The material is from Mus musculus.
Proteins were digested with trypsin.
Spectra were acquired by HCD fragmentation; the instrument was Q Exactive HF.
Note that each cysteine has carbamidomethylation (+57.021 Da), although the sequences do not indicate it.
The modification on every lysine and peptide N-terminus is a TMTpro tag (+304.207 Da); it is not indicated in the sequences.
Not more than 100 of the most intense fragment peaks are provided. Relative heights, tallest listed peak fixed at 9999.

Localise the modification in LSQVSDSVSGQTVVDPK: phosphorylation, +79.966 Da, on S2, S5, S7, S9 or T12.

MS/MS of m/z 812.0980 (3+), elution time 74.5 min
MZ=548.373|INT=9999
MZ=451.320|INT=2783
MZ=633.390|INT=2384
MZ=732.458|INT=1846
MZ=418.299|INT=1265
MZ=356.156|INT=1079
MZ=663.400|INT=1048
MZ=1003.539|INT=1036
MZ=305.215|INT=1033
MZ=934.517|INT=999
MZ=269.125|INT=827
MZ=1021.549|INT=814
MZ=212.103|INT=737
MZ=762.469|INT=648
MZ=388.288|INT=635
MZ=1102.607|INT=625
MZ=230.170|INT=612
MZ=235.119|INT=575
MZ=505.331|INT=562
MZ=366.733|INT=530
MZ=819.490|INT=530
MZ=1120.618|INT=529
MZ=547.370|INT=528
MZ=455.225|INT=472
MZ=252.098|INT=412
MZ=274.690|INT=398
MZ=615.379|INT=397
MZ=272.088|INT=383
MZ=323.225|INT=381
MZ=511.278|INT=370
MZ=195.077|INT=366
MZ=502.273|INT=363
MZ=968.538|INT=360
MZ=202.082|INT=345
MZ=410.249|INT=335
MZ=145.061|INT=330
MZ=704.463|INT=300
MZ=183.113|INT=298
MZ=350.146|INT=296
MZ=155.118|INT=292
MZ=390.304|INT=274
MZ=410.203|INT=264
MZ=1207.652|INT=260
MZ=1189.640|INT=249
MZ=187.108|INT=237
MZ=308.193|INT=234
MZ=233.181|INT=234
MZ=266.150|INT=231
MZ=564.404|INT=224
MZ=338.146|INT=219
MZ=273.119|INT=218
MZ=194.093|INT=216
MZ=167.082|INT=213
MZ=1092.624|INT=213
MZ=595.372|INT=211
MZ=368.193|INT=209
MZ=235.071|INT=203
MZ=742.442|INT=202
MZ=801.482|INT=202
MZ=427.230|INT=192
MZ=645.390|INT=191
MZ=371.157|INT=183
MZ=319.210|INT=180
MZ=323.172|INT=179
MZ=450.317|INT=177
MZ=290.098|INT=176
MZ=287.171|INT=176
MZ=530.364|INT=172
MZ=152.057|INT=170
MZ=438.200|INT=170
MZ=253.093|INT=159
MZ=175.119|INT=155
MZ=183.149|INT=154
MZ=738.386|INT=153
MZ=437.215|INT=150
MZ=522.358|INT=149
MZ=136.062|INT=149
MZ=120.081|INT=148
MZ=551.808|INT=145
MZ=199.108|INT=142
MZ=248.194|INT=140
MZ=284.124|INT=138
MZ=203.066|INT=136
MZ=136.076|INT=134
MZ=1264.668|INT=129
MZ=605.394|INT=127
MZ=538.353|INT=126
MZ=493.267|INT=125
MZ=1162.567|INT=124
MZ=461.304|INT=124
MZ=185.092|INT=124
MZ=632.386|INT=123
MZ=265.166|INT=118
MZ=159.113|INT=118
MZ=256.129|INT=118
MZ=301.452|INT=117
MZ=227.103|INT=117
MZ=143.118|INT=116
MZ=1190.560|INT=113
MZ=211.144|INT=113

The site is T12, that is, LSQVSDSVSGQT[Phospho]VVDPK. Looking at b9 at 1207.652 and b10 at 1264.668, the match is with T12, not with S9. b7 at 1021.549, b8 at 1120.618 and b9 at 1207.652 will fit T12 but will not fit S7. Looking at b5 at 819.490, b6 at 934.517 and b7 at 1021.549, the match is with T12, not with S5.

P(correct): 95%
Peak assignments:
451.32: y1 +K
548.37: y2 +P
274.69: y2++
663.40: y3 +D
762.47: y4 +V
418.30: b1 +L
505.33: b2 +S
633.39: b3 +Q
732.46: b4 +V
819.49: b5 +S
934.52: b6 +D
1021.55: b7 +S
1120.62: b8 +V
1207.65: b9 +S
1264.67: b10 +G
530.36: y2-H2O
645.39: y3-H2O
615.38: b3-H2O
801.48: b5-H2O
1003.54: b7-H2O
1102.61: b8-H2O
1189.64: b9-H2O
390.30: a1
605.39: a3
704.46: a4
1092.62: a8
145.06: internal SG
159.11: internal VS-CO
187.11: internal VS
203.07: internal SD
272.09: internal SDS-H2O
273.12: internal SGQ
290.10: internal SDS
305.22: whole tag